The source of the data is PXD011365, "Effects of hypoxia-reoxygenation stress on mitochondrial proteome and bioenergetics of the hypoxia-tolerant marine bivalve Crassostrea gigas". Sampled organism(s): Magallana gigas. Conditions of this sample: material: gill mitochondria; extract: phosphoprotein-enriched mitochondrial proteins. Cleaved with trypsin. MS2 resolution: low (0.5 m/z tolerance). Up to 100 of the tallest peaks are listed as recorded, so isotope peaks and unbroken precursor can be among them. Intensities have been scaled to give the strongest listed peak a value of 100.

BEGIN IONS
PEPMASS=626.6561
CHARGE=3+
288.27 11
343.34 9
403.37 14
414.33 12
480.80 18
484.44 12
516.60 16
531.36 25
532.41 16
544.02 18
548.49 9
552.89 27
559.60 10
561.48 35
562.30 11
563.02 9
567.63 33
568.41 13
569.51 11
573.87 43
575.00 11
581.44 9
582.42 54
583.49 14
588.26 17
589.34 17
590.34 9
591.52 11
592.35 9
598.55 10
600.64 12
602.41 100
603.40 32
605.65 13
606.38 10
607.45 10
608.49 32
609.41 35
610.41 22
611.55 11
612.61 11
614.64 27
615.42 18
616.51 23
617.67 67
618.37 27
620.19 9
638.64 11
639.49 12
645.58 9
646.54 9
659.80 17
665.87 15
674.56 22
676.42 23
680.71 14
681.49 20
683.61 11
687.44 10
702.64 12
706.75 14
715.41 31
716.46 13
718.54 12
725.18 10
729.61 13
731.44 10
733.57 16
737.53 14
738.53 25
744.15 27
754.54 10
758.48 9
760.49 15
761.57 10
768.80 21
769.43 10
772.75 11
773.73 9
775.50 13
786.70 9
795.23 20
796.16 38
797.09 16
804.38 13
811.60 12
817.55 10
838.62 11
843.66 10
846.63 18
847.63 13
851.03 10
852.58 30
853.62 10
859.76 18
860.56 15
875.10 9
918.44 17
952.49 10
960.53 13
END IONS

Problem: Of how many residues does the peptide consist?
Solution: Number of residues: 16.

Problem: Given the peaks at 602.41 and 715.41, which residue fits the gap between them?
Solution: The match is leucine or isoleucine (L/I): gap 113.00, residue mass 113.08.

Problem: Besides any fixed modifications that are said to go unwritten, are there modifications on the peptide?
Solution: No, none.

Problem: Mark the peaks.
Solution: 288.27 y_2, 403.37 y_3, 480.80 y_8^2, 531.36 y_4, 582.42 b_10^2, 602.41 y_5, 603.40 y_5 isotope, 674.56 b_12^2, 715.41 y_6, 716.46 y_6 isotope, 738.53 b_13^2, 796.16 b_14^2, 846.63 y_7, 852.58 b_15^2, 918.44 b_8, 960.53 y_8

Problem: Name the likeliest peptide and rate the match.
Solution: KNGYQDLVNMIAQDIR, confident, 99%

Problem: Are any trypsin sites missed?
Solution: Missed cleavage count: 1; located after K1.

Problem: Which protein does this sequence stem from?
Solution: Ras GTPase-activating-like protein IQGAP1 (A0A8W8HRH0), residues 1471 to 1486 (other genes whose proteins hold it: 3).

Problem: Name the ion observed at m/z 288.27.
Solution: Assignment for m/z 288.27: y_2, i.e. the last 2 residues (IR), charge 1+.

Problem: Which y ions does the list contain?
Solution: y2, y3, y4, y5, y6, y7 and y8.